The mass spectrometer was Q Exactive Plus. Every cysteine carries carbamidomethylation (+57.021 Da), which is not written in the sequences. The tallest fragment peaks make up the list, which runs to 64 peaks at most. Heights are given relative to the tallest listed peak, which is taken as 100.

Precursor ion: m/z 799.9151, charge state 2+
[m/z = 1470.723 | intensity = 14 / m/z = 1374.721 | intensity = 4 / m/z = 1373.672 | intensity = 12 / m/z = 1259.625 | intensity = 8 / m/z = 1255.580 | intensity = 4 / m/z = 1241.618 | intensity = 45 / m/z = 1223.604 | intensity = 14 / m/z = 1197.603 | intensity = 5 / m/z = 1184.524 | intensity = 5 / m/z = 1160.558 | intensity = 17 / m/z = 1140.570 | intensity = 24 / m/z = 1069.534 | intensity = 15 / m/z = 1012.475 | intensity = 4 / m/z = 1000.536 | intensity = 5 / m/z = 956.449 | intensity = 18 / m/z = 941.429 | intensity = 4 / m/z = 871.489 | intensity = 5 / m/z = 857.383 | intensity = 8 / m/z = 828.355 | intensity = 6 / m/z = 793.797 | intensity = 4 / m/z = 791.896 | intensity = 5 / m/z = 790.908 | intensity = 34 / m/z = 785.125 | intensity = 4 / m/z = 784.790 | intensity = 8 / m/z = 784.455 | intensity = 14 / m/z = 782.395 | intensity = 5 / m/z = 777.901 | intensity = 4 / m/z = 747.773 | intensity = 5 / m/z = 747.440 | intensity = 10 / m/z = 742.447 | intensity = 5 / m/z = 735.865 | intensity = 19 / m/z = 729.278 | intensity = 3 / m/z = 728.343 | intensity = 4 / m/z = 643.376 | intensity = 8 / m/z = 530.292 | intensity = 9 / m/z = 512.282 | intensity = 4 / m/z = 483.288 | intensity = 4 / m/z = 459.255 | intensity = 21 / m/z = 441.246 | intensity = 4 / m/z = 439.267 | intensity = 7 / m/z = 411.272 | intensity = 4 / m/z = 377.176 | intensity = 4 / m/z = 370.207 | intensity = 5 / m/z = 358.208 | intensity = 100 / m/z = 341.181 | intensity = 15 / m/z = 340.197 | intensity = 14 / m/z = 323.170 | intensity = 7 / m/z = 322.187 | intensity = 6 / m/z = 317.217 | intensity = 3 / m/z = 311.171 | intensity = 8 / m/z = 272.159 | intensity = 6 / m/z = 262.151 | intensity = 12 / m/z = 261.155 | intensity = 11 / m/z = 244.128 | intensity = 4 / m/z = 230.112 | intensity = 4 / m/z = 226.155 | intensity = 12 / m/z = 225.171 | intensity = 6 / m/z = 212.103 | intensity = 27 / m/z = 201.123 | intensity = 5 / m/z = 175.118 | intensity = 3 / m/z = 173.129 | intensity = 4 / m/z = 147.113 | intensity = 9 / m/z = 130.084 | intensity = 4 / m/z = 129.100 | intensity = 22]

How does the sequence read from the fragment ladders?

Precursor m/z 799.9151, charge 2+, neutral mass 1597.816 Da.

y ladder as read from the C-terminus, with water plus a proton (19.018) as the base:
y1 147.113: +128.095 = K
y2 261.155: +114.042 = N
y3 358.208: +97.053 = P
y4 459.255: +101.047 = T
y5 530.292: +71.037 = A
y6 643.376: +113.084 = L/I
y7 742.447: +99.071 = V
y8 871.489: +129.042 = E
y9 1000.536: +129.047 = E
y10 1160.558: +160.022 = C(+57.02)
y11 1259.625: +99.067 = V
y12 1373.672: +114.047 = N
y13 1470.723: +97.051 = P
Subtract the last y ion from the whole peptide (MH+): 128.10 = K

We read the b series from the N-terminus, starting from a proton (1.007):
b2 226.155: +225.148 = a gap, perhaps K + P
b3 340.197: +114.042 = N
b4 439.267: +99.070 = V
b6 728.343: +289.076 = a gap, perhaps C(+57.02) + E
b7 857.383: +129.040 = E
b8 956.449: +99.066 = V
b9 1069.534: +113.085 = L/I
b10 1140.570: +71.036 = A
b11 1241.618: +101.048 = T
From: last b ion; to: whole peptide (MH+ - H2O); difference: 339.19 = an unread stretch

The match is KPNVCEEVLATPNK (calculated mass 1597.813 Da). The ladders do not distinguish L from I.

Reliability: almost certain
Fragment annotation: 129.100 [y1-H2O], 130.084 [y1-NH3], 147.113 [y1], 212.103 [int PN], 226.155 [b2], 244.128 [y2-NH3], 261.155 [y2], 311.171 [int PNV], 322.187 [b3-H2O], 323.170 [b3-NH3], 340.197 [b3], 341.181 [y3-NH3], 358.208 [y3], 411.272 [a4], 439.267 [b4], 441.246 [y4-H2O], 459.255 [y4], 512.282 [y5-H2O], 530.292 [y5], 643.376 [y6], 728.343 [b6], 729.278 [int PNVCEE], 735.865 [y13++], 742.447 [y7], 790.908 [prec-H2O++], 857.383 [b7], 871.489 [y8], 956.449 [b8], 1000.536 [y9], 1069.534 [b9], 1140.570 [b10], 1160.558 [y10], 1223.604 [b11-H2O], 1241.618 [b11], 1259.625 [y11], 1373.672 [y12], 1470.723 [y13]